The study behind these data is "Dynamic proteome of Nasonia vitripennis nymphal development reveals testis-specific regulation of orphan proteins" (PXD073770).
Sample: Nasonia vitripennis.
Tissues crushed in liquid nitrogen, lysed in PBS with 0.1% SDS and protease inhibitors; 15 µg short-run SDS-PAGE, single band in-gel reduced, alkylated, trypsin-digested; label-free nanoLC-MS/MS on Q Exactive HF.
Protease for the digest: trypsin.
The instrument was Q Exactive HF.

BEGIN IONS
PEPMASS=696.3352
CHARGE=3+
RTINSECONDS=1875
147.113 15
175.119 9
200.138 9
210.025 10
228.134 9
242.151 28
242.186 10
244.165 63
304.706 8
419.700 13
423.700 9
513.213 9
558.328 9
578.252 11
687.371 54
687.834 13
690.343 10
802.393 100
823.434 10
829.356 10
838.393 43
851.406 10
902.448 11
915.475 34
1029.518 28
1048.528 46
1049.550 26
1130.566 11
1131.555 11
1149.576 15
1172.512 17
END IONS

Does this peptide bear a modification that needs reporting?
The answer is no.

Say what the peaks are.
y_1 +K at 147.113, y_2 +P at 244.165, y_5 +SNL at 558.328, y_6 +E at 687.371, y_7 +D at 802.393, y_8 +I at 915.475, y_9 +N at 1029.518, y_10 +T at 1130.566, b_2 +IK at 242.186, b_10 at 1172.512, b_10-17^2 at 578.252, internal NI-28 at 200.138, internal NI at 228.134

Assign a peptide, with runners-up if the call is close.
IKNEDDNQTNIDESNLPK
Match confidence: secure, 99%
Runners-up: none in contention

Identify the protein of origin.
Cilia- and flagella-associated protein 126 (A0A7M7HCD6), residues 143 to 160.

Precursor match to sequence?
Theoretical m/z 696.3344; mass error +1.1 ppm.

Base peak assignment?
m/z 802.393 corresponds to y_7, i.e. the last 7 residues (DESNLPK), charge 1+.

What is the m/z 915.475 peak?
That's y_8 at m/z 915.475, in other words the last 8 residues (IDESNLPK), charge 1+.